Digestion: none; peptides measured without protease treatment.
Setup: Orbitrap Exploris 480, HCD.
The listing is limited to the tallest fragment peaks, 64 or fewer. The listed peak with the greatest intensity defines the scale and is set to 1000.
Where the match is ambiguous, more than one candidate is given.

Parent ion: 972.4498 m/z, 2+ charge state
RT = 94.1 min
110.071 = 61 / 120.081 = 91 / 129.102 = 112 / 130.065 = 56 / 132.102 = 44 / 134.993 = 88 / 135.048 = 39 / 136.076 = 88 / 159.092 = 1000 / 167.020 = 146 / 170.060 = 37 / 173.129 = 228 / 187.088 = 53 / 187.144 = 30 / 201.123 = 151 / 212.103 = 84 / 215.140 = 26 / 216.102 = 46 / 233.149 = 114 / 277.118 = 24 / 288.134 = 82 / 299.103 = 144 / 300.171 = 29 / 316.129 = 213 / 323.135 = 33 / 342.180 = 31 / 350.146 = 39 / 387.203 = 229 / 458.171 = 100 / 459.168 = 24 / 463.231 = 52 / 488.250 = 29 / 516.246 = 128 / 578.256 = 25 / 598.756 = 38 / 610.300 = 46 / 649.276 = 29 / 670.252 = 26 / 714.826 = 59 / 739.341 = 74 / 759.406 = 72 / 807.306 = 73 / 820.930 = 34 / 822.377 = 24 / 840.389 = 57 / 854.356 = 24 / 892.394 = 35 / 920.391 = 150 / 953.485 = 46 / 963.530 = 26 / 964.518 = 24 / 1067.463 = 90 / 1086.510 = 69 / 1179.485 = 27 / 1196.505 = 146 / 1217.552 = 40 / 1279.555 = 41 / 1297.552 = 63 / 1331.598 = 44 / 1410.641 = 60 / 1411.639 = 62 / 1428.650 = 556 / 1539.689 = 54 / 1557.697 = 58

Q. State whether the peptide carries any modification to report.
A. None.

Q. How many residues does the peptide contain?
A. 16 residues.

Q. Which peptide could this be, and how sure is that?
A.
* SLWEPNMDPDHLFETI (firm, 99%)

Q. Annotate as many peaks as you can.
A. 110.071 immonium H, 120.081 immonium F, 132.102 y1, 159.092 immonium W, 173.129 a2, 201.123 b2, 212.103 internal-PN, 215.140 y2-H2O, 233.149 y2, 277.118 internal-FE, 288.134 internal-WE-CO, 300.171 internal-LW, 316.129 internal-WE, 350.146 internal-PDH, 387.203 b3, 458.171 internal-PNMD, 463.231 internal-PDHL, 488.250 a4, 516.246 b4, 610.300 internal-PDHLF, 670.252 internal-PNMDPD, 714.826 y12++, 739.341 internal-PDHLFE, 759.406 y6, 1086.510 y9, 1217.552 y10, 1331.598 y11, 1410.641 y12-H2O, 1411.639 y12-H2O 13C, 1428.650 y12, 1539.689 y13-H2O, 1557.697 y13